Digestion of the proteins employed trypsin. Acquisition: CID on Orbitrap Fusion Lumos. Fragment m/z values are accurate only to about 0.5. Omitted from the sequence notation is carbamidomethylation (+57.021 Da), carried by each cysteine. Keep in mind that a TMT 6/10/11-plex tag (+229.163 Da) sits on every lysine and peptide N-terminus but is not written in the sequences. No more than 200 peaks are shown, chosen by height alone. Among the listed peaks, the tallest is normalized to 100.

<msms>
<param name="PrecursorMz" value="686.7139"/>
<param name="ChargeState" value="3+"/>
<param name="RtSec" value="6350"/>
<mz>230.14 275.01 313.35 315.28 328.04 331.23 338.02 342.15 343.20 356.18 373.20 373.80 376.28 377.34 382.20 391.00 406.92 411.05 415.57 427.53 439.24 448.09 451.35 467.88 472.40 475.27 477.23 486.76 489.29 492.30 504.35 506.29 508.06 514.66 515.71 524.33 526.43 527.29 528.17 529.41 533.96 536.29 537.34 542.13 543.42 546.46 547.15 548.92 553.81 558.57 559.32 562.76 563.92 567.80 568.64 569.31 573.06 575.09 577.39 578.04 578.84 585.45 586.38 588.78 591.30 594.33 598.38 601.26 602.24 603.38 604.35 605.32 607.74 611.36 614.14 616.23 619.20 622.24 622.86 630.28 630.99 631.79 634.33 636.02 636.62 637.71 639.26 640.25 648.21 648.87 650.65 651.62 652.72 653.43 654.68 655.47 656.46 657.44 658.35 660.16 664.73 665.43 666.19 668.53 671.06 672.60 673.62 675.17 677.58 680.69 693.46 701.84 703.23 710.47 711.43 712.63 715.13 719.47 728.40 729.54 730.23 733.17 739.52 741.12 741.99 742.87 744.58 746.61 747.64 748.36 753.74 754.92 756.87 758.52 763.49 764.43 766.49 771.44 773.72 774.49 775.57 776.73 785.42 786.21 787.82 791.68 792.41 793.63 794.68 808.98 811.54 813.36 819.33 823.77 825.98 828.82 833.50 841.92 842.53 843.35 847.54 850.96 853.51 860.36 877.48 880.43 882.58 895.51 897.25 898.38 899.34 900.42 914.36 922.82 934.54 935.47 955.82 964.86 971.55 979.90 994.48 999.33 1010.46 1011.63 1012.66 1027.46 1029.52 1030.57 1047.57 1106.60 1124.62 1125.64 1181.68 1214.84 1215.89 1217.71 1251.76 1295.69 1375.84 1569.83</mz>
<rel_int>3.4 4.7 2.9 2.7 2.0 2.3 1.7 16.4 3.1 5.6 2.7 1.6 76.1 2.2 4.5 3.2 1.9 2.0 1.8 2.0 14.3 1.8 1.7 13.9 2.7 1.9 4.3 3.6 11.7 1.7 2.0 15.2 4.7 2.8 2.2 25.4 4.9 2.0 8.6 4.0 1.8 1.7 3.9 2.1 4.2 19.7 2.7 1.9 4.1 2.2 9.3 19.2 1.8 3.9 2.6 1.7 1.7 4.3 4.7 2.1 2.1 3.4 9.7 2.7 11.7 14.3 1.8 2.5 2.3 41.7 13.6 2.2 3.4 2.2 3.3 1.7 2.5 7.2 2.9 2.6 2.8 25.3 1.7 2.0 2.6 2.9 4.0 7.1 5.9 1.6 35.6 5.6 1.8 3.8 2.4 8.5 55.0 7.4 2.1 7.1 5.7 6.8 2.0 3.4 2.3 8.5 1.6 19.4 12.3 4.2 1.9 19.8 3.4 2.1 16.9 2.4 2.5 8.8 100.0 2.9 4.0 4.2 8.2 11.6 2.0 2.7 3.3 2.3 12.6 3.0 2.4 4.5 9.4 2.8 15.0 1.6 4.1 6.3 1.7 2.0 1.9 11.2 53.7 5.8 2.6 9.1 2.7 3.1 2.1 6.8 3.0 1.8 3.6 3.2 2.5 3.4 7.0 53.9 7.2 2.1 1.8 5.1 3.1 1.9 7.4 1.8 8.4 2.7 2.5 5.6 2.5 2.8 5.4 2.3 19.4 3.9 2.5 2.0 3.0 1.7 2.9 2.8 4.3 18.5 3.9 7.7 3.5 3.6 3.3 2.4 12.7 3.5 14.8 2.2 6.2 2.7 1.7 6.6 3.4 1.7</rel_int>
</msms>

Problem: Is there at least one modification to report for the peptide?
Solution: No.

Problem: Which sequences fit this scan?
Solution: LEALPEELGNCGGLK (almost certain)

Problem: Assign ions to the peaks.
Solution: 728.40 b11^2, 376.28 y1, 656.46 b4, 841.92 b14^2, 785.42 b13^2, 603.38 y4, 524.33 y8^2, 701.84 y11^2, 546.46 y3, 934.54 y7, 562.76 b8^2, 1011.63 b7, 506.29 b7^2, 763.49 y5, 1181.68 b9, 439.24 y6^2, 467.88 y7^2, 604.35 y4 iso1, 1124.62 b8, 489.29 y2, 591.30 b9^2, 776.73 b13-18^2, 586.38 y4-17, 756.87 b12^2, 719.47 b11-18^2, 882.58 b6, 877.48 y6, 657.44 b4 iso1, 1295.69 b10, 543.42 b3, 935.47 y7 iso1, 1012.66 b7 iso1, 1125.64 b8 iso1, 1047.57 y8, 315.28 a1, 377.34 y1 iso1, 1569.83 b13, 764.43 y5 iso1

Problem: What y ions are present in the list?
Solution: y1, y2, y3, y4, y5, y6, y7, y8 and y11.